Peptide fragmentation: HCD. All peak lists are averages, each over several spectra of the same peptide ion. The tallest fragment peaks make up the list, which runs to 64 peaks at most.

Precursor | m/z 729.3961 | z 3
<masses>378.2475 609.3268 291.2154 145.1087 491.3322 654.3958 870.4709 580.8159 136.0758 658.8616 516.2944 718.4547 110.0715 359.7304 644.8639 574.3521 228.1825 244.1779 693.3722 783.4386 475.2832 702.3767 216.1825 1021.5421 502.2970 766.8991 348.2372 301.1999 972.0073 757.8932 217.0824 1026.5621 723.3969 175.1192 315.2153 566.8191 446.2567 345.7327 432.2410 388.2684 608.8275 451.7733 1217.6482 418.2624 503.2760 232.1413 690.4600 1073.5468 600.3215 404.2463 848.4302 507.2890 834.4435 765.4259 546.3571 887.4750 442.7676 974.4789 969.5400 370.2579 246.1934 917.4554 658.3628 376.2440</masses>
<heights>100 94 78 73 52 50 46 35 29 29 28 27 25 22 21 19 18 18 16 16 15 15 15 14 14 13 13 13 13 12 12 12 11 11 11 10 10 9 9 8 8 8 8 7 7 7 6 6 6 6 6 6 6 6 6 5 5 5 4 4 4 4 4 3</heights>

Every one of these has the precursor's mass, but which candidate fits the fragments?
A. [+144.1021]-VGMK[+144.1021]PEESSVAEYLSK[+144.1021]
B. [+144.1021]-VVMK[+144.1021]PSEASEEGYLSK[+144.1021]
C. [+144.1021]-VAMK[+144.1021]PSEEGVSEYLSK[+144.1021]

C, [+144.1021]-VAMK[+144.1021]PSEEGVSEYLSK[+144.1021].

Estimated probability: 99%
Peak labels:
y2 378.25
b9^2 609.33
y1 291.22
cleaved tag 145.11
y3 491.33
y4 654.40
y6 870.47
b8^2 580.82
Imm-Y 136.08
b10^2 658.86
b7^2 516.29
b4 718.45
b4^2 359.73
b1 244.18
b11-H2O^2 693.37
y5 783.44
int. AMK[+144.1021] 475.28
b11^2 702.38
a1 216.18
b12^2 766.90
y15^2 972.01
b12-H2O^2 757.89
int. SE 217.08
y8 1026.56
precursor-H2O^3 723.40
b2 315.22
b3 446.26
b6^2 451.77
b9 1217.65
a3 418.26
a4 690.46
b9-H2O^2 600.32
int. MK[+144.1021] 404.25
b13^2 848.43
b7-H2O^2 507.29
y5-H2O 765.43
b6-H2O^2 442.77
y7 969.54
int. K[+144.1021]P 370.26